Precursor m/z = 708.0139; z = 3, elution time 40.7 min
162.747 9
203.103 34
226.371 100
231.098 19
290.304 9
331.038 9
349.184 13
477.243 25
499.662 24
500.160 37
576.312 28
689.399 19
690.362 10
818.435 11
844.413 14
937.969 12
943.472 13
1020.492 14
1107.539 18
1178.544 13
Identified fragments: 203.103 a2; 231.098 b2; 349.184 y3; 477.243 y4; 576.312 y5; 689.399 y6; 818.435 y7; 844.413 b7; 943.472 b8; 1020.492 y9; 1107.539 y10; 1178.544 y11
Ranked matches:
1. TEELNKEVASN[+0.9840]SELVQSSR with an M+1 precursor | probable
Elemental formula: C86H145N25O37
Calculated monoisotopic mass: 2120.0233 Da
Share of listed intensity explained: 52%
Bond coverage: 10 of 18
Protein: Keratin, type I cytoskeletal 16 (KRT16, P08779)
Location: 312-330
Taxon: Homo sapiens
Precursor neutral mass: 2121.020 Da (M+1 peak)
Residues whose order the peaks leave open: T1-E2, E3-E7, N11-S12, S17-R19

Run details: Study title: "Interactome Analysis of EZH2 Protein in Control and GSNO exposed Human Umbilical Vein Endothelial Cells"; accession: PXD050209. In terms of species, the sample is from Homo sapiens. The peptides come from proteins digested with trypsin. Instrument used: Orbitrap Exploris 240. Fragmentation used: HCD.